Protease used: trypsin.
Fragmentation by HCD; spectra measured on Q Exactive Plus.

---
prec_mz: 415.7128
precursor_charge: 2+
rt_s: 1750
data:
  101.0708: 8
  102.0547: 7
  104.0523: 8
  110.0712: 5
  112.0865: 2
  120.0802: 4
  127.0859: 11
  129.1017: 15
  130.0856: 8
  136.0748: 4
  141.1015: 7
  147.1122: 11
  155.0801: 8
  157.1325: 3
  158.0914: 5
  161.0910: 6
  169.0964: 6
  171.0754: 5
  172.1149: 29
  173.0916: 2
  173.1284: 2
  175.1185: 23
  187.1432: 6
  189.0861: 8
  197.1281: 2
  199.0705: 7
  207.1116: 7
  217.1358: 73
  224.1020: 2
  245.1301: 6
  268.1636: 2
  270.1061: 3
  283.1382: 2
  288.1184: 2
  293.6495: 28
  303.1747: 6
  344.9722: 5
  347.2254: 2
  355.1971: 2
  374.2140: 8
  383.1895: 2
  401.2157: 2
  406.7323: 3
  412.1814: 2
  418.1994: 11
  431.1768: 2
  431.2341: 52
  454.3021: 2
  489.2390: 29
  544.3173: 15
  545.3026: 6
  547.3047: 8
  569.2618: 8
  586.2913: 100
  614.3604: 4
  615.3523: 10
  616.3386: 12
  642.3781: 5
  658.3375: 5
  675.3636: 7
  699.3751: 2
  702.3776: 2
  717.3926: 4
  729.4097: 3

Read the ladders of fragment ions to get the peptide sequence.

The precursor appears at m/z 415.7128 with charge 2+; its neutral mass is 829.411 Da.

Series: y; read from: C-terminus; start: water plus a proton (19.018):
y1 175.1185: +156.1007 = R
y3 418.1994: +243.0809 = possibly D + Q, or E + N, or G + W
y4 489.2390: +71.0396 = A
y5 586.2913: +97.0523 = P
y6 699.3751: +113.0838 = L/I
Intact peptide (MH+) less the final y ion: 131.04 = M

That gives MLPA<243.0809>R; these steps do not settle the rest. Leu and Ile weigh the same, so both are written L.

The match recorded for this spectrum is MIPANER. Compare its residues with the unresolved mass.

243.0809 = NE (calculated 243.086)
Peptide mass: 829.412 Da (calculated).

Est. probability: 0.99
Fragment annotation: 102.0547 is E immonium, 104.0523 is M immonium, 112.0865 is R-NH3 immonium, 141.1015 is int. PA-CO, 158.0914 is y1-NH3+, 169.0964 is int. PA, 175.1185 is y1+, 217.1358 is a2+, 245.1301 is b2+, 283.1382 is int. PAN, 293.6495 is y5++, 412.1814 is int. PANE, 418.1994 is y3+, 489.2390 is y4+, 569.2618 is y5-NH3+, 586.2913 is y5+, 699.3751 is y6+